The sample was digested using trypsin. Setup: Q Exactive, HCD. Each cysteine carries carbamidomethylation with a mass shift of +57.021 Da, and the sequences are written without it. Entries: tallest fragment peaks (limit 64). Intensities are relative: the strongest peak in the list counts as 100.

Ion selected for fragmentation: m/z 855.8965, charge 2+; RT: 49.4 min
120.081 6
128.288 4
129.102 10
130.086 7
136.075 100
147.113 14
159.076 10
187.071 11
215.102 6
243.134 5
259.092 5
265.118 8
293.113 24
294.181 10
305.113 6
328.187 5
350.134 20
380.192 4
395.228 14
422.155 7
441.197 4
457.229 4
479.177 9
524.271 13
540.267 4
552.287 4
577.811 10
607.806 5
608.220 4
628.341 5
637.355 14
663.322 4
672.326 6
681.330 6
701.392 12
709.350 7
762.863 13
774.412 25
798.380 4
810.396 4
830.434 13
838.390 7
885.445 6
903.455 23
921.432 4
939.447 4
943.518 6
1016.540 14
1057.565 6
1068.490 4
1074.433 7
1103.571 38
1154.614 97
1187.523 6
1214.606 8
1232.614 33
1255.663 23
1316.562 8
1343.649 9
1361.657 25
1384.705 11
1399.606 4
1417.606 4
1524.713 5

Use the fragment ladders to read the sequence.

Precursor m/z 855.8965, charge 2+, neutral mass 1709.778 Da.

The y series goes from the C-terminus, and its starting value is water plus a proton (19.018):
y1 147.113: +128.095 = K
y2 294.181: +147.068 = F
y3 395.228: +101.047 = T
y4 524.271: +129.043 = E
y5 637.355: +113.084 = L/I
y6 774.412: +137.057 = H
y7 903.455: +129.043 = E
y8 1016.540: +113.085 = L/I
y9 1103.571: +87.031 = S
y10 1232.614: +129.043 = E
y11 1361.657: +129.043 = E
y12 1524.713: +163.056 = Y
MH+ exceeds the last y ion by 186.07, corresponding to maybe W, or A + D, or E + G; order not shown

From a start of one proton (1.007), the b ions read from the N-terminal end:
b 187.071: +186.064 = maybe W, or A + D, or E + G; order not shown
b 350.134: +163.063 = Y
b 479.177: +129.043 = E
b 608.220: +129.043 = E
b 1074.433: +466.213 = an unresolved gap
b 1187.523: +113.090 = L/I
b 1316.562: +129.039 = E
b 1417.606: +101.044 = T
Mass difference, last b ion to MH+ minus H2O: 275.17 = maybe F + K; order not shown

The steps fix [186.064 Da]YEESLEHLETFK, where a mass stands for residues that they leave open. Read L as L or I.

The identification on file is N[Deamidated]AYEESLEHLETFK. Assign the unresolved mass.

N[Deamidated]A weighs 186.064, for the gap of 186.064.
The whole peptide comes to 1709.778 Da, against 1709.778 measured.

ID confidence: 0.99
Identified fragments: 147.113: y1+ | 294.181: y2+ | 395.228: y3+ | 524.271: y4+ | 637.355: y5+ | 774.412: y6+ | 903.455: y7+ | 1016.540: y8+ | 1103.571: y9+ | 552.287: y9++ | 1232.614: y10+ | 1361.657: y11+ | 681.330: y11++ | 1524.713: y12+ | 762.863: y12++ | 798.380: y13++ | 187.071: b2+ | 350.134: b3+ | 479.177: b4+ | 608.220: b5+ | 1074.433: b9+ | 1187.523: b10+ | 1316.562: b11+ | 1417.606: b12+ | 129.102: y1-H2O+ | 130.086: y1-NH3+ | 885.445: y7-H2O+ | 1214.606: y10-H2O+ | 607.806: y10-H2O++ | 1343.649: y11-H2O+ | 672.326: y11-H2O++ | 1399.606: b12-H2O+ | 159.076: a2+ | 243.134: LE internal | 259.092: EE internal | 265.118: YE-CO internal | 293.113: YE internal | 380.192: LEH internal | 422.155: YEE internal | 120.081: imm(F) | 136.075: imm(Y)